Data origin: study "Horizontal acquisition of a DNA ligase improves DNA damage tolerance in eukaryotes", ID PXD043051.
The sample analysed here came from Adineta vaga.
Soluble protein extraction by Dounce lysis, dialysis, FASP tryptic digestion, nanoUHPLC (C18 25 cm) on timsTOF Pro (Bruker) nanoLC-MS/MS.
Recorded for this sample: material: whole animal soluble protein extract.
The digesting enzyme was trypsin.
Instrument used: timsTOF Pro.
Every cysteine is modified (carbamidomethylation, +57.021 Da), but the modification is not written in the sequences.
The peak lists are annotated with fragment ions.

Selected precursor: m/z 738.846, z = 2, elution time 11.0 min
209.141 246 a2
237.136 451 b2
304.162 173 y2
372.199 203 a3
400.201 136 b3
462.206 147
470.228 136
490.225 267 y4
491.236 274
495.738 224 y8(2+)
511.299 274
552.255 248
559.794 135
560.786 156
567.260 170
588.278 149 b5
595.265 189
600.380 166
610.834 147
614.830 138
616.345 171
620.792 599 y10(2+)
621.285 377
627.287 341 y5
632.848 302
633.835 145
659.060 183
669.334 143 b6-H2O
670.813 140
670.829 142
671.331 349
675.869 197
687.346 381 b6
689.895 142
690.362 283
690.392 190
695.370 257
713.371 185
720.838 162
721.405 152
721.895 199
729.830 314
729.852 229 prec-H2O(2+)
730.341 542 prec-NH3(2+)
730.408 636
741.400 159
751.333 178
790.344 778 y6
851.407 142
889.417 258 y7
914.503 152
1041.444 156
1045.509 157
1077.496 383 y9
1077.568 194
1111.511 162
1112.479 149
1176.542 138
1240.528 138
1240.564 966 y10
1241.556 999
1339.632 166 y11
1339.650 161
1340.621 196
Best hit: HVYSTVYHGEQ[Deamidated]R
Certainty: firm
Other candidates: n/a
Mods: deamidation on Q11
Cleavages seen: 9 of 11
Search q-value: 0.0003
Neutral mass: 1475.677 Da